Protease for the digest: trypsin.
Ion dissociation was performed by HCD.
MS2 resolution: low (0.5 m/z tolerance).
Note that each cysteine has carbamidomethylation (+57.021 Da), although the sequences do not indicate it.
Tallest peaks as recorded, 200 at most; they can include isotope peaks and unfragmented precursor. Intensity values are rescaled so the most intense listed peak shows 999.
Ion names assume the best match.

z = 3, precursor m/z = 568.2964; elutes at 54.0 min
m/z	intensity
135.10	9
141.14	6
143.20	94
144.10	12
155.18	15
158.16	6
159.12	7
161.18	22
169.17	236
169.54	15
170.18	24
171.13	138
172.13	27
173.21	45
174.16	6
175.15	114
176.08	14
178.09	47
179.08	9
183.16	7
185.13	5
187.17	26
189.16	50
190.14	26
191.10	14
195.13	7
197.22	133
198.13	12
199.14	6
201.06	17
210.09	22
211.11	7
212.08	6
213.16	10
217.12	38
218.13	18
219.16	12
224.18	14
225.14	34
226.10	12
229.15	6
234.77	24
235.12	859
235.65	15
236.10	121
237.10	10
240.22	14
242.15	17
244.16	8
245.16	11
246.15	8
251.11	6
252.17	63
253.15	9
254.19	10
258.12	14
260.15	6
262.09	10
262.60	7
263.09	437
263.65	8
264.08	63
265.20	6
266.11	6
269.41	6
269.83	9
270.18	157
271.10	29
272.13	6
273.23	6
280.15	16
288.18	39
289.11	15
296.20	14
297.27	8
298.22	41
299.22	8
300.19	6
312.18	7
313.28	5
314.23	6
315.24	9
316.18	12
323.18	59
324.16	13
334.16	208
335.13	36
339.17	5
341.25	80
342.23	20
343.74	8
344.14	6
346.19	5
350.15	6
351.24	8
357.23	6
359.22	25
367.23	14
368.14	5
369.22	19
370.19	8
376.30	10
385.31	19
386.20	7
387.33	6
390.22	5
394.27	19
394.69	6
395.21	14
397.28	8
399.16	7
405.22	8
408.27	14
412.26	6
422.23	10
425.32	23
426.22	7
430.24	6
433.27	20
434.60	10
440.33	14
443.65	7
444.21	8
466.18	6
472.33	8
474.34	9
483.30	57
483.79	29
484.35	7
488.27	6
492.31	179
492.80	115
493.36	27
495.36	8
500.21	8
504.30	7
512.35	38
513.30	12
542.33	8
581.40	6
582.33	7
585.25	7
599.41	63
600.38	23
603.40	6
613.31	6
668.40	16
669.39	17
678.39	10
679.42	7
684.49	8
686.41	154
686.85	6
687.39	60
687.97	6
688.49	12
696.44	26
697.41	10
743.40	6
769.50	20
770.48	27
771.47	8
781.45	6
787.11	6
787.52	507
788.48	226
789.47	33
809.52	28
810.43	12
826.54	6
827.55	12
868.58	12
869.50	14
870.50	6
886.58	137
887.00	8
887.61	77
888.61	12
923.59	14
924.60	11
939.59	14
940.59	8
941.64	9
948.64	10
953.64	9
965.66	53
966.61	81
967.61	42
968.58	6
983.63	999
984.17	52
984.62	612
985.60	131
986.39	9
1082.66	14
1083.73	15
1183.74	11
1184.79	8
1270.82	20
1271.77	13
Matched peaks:
y1	175.15
y2	288.18
y3	425.32
y4	512.35
y5	599.41
y6	686.41
y7	787.52
y8	886.58
y9	983.63
y12	1270.82
b2	263.09
b3	334.16
b4	433.27
y2-H2O	270.18
y7-NH3	770.48
y9-NH3	966.61
y9-H2O++	483.30
a2	235.12
y9++ or a5	492.31
y3 iso1	426.22
y4 iso1	513.30
y5 iso1	600.38
y7-NH3 iso1	771.47
y7 iso1	788.48
y9-NH3 iso1	967.61
y12 iso1	1271.77
Best match: DFAVSTVPVTSSSHLR [near certain, 99%]
Modified residues: none
Chemical formula: C74H119N21O25
Monoisotopic mass: 1701.8686 Da
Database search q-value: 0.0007
Measured neutral mass: 1701.867 Da